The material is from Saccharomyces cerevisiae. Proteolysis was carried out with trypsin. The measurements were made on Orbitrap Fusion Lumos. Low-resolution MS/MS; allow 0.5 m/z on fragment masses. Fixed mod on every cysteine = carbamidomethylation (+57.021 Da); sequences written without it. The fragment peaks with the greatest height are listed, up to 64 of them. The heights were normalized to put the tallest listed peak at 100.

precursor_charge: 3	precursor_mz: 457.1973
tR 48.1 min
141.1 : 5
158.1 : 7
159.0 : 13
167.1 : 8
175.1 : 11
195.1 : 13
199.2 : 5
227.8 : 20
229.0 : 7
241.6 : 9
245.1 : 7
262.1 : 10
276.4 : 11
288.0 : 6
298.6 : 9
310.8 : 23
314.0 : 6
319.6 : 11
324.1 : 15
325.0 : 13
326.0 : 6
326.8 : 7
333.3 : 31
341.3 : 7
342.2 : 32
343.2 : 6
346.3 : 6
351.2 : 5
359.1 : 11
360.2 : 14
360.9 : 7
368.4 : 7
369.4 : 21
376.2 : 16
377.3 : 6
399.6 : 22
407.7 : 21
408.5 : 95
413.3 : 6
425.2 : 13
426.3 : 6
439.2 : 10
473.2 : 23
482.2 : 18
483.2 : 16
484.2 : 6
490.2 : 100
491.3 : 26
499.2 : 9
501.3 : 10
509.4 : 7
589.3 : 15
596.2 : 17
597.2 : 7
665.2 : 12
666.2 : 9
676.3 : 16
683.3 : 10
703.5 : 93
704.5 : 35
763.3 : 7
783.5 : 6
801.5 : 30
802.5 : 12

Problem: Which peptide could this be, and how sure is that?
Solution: HGFT(ph)GNSVNNSR
Conf.: good
Runners-up: HGFTGNS(ph)VNNSR (speculative)

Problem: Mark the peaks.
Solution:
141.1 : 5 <?>
158.1 : 7 <y1-NH3>
159.0 : 13 <?>
167.1 : 8 <a2>
175.1 : 11 <y1>
195.1 : 13 <b2>
199.2 : 5 <?>
227.8 : 20 <?>
229.0 : 7 <?>
241.6 : 9 <b5-H3PO4^2>
245.1 : 7 <y2-NH3>
262.1 : 10 <y2 or b4^2>
276.4 : 11 <?>
288.0 : 6 <?>
298.6 : 9 <b6-H3PO4^2>
310.8 : 23 <?>
314.0 : 6 <?>
319.6 : 11 <?>
324.1 : 15 <?>
325.0 : 13 <?>
326.0 : 6 <?>
326.8 : 7 <?>
333.3 : 31 <?>
341.3 : 7 <?>
342.2 : 32 <b3>
343.2 : 6 <?>
346.3 : 6 <?>
351.2 : 5 <?>
359.1 : 11 <?>
360.2 : 14 <?>
360.9 : 7 <?>
368.4 : 7 <?>
369.4 : 21 <?>
376.2 : 16 <y3>
377.3 : 6 <y3 M+1>
399.6 : 22 <?>
407.7 : 21 <?>
408.5 : 95 <?>
413.3 : 6 <?>
425.2 : 13 <b4-H3PO4>
426.3 : 6 <?>
439.2 : 10 <?>
473.2 : 23 <y4-NH3>
482.2 : 18 <b5-H3PO4>
483.2 : 16 <?>
484.2 : 6 <?>
490.2 : 100 <y4>
491.3 : 26 <y4 M+1>
499.2 : 9 <?>
501.3 : 10 <?>
509.4 : 7 <?>
589.3 : 15 <y5>
596.2 : 17 <b6-H3PO4>
597.2 : 7 <b6-H3PO4 M+1>
665.2 : 12 <?>
666.2 : 9 <?>
676.3 : 16 <y6>
683.3 : 10 <b7-H3PO4>
703.5 : 93 <?>
704.5 : 35 <?>
763.3 : 7 <b7-H2O>
783.5 : 6 <?>
801.5 : 30 <?>
802.5 : 12 <?>

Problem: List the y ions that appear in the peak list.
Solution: y1, y3, y4, y5 and y6.

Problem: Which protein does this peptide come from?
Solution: Actin-regulating kinase PRK1 (PRK1, P40494), residues 550 to 561.

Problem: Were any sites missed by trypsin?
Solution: No site was missed.

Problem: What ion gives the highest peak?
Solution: m/z 490.2 is labelled y4, which refers to the last 4 residues (NNSR), charge 1+.